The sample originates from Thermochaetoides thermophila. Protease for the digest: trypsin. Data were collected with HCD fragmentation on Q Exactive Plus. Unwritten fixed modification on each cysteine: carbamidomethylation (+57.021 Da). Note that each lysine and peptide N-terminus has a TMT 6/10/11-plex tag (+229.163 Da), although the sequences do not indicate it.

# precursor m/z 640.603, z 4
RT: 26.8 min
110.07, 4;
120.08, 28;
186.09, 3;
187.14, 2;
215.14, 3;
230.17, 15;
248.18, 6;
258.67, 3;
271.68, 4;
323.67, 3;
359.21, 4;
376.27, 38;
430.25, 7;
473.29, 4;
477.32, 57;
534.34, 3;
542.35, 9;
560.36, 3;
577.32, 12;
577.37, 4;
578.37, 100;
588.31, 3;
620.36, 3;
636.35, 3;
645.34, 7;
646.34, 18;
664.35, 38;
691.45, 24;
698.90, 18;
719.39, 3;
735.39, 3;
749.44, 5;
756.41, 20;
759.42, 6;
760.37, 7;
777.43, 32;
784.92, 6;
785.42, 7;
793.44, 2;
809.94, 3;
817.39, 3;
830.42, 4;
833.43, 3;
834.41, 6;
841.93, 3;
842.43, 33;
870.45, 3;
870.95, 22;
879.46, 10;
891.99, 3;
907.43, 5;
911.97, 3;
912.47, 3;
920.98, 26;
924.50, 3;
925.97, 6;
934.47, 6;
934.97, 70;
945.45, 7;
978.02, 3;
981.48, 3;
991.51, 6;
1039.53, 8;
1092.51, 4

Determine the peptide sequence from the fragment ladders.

Precursor m/z 640.603, charge 4+, neutral mass 2558.383 Da.

Starting from water plus a proton (19.018), the y series reads from the C-terminus:
y1 376.27: +357.25 = K(+229.16)
y2 477.32: +101.05 = T
y3 578.37: +101.05 = T
y4 691.45: +113.08 = L/I
Difference between MH+ and the last y ion: 1867.94 = a stretch of undetermined residues

From a start of one proton (1.007), the b ions read from the N-terminal end:
b1 359.21: +358.20 = E with the terminal +229.16
b2 430.25: +71.04 = A
b3 577.32: +147.07 = F
b4 664.35: +87.03 = S
b5 777.43: +113.08 = L/I
b6 924.50: +147.07 = F
b7 1039.53: +115.03 = D

Joining the ladders at b 1039.53 and y 691.45: 829.42 = a stretch of undetermined residues

The steps fix EAFSLFD{829.42}LTTK, where a mass stands for residues that they leave open. L = Leu or Ile.

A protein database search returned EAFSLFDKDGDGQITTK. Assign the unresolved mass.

- K[TMT6plex]DGDGQ: calculated 829.413, observed 829.42
Its calculated mass is 2558.384 Da, and the precursor gives 2558.383.

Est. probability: 0.99
Annotated peaks:
- F immonium, 120.08
- int. GQ, 186.09
- int. IT-CO, 187.14
- int. IT, 215.14
- intact tag, 230.17
- b_1+, 359.21
- y_1+, 376.27
- b_2+, 430.25
- int. DK, 473.29
- y_2+, 477.32
- y_3-H2O+, 560.36
- b_3+, 577.32
- y_3+, 578.37
- int. FDK, 620.36
- parent-NH3++++, 636.35
- int. DKDG, 645.34
- b_4-H2O+, 646.34
- b_4+, 664.35
- y_4+, 691.45
- b_8++, 698.90
- int. FDKD, 735.39
- a_5+, 749.44
- b_9++, 756.41
- b_5-H2O+, 759.42
- b_5+, 777.43
- b_10++, 784.92
- b_10++ isotope, 785.42
- y_11-NH3++, 809.94
- b_11-H2O++, 833.43
- b_11++, 842.43
- b_12++, 870.95
- y_12++, 891.99
- b_6+, 924.50
- b_13-H2O++, 925.97
- b_13++, 934.97
- b_14++, 991.51
- b_7+, 1039.53